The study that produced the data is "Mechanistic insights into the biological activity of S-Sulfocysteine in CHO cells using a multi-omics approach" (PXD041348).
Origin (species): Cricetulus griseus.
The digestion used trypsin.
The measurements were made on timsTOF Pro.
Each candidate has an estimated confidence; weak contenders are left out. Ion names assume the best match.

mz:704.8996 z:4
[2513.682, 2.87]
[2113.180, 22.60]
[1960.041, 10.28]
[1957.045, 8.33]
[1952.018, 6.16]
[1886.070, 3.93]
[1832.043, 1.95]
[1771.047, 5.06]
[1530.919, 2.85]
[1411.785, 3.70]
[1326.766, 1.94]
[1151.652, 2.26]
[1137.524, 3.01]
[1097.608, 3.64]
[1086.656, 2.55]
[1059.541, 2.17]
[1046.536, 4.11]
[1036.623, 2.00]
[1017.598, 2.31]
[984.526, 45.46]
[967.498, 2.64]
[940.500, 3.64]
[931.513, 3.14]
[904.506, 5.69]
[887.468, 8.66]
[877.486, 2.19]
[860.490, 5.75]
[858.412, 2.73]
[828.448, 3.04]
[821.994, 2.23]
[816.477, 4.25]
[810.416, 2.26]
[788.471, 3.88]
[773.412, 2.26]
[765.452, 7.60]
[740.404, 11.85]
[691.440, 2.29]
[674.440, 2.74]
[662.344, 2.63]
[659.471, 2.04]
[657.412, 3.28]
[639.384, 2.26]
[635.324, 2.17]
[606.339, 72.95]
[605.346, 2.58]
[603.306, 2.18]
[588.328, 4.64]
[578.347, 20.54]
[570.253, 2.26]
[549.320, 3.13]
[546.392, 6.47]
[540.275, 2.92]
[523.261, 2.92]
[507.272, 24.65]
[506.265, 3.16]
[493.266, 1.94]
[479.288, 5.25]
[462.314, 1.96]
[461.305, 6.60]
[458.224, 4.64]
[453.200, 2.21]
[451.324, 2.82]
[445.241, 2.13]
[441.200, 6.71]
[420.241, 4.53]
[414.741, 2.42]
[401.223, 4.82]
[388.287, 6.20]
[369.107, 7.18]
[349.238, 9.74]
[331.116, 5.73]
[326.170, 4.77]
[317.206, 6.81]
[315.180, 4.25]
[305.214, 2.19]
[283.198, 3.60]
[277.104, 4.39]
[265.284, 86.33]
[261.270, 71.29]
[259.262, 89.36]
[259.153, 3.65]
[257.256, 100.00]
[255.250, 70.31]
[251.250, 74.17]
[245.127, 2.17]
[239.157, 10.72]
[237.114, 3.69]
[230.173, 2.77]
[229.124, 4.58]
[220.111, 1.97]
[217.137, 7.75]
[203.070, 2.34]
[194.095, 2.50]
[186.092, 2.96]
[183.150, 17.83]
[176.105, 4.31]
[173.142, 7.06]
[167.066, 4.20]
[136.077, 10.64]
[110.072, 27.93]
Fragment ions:
- 740.40: y6
- 887.47: y7 +F
- 984.53: y8 +P
- 1097.61: y9 +L
- 765.45: y10^2 +K[TMTpro]
- 821.99: y11^2 +L
- 1771.05: y12 +Q
- 1886.07: y13 +D
- 420.24: b1 +[TMTpro]-D
- 507.27: b2 +S
- 606.34: b3 +V
- 816.48: b5 +PL
- 931.51: b6 +D
- 1046.54: b7 +D
- 860.49: b10^2 +QLK[TMTpro]
- 523.26: y4-NH3
- 967.50: y8-NH3
- 588.33: b3-H2O
- 578.35: a3
- 326.17: int. PLD
- 441.20: int. PLDD
- 445.24: int. PFTV
- 659.47: int. LK[TMTpro]L
- 110.07: immonium H
- 305.21: intact tag
Peptide: [TMTpro]-DSVPLDDQLK[TMTpro]LPFTVVHER (0.99)
Modifications: a TMTpro tag on the N-terminus and a TMTpro tag on K10
Theoretical neutral mass: 2815.5729 Da
Mass error: -1.3 ppm
Backbone bonds with an ion: 12 of 18
Source protein: GPI transamidase component PIG-S (Pigs, G3IK45)
Order not fixed by the main ion series: P4-L5, T14-R19